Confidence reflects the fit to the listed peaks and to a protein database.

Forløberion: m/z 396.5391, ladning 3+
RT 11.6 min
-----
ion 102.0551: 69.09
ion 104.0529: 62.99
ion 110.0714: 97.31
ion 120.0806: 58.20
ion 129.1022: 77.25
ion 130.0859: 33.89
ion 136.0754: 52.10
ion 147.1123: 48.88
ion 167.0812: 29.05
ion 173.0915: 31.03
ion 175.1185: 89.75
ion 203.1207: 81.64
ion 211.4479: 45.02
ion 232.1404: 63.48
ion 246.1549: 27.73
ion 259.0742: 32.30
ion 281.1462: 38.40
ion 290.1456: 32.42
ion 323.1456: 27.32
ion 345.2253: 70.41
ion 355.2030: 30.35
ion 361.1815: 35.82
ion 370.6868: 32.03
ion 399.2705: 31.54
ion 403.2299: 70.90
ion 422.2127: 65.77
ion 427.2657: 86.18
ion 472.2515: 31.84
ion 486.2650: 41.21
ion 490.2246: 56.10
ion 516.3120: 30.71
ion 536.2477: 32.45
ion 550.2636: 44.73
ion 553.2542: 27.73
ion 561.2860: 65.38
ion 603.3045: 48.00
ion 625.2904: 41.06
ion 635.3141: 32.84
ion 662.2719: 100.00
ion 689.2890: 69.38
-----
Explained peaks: 175.1185 (y1), 232.1404 (y2), 361.1815 (y3), 490.2246 (y4), 662.2719 (y6), 427.2657 (b4), 399.2705 (a4), 102.0551 (Imm-E)
Rank 1: KINAVGDEEGR, 0.99
PTMs: none; Chemical formula: C48H82N16O19; Precursor mass error: +1.1 ppm; Share of listed intensity explained: 26%; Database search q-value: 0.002; Protein match: Disks large homolog 1-like isoform X1 (LOC116289964, A0A6P8HAY6); Observed mass: 1186.595 Da

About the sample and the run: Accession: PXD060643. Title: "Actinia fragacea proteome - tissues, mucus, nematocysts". Organism(s): Actinia fragacea. Sample conditions: material: nematocysts; extract: SDT buffer protein extract, trypsin digest. The proteins underwent trypsin digestion. Acquisition was done on Q Exactive HF.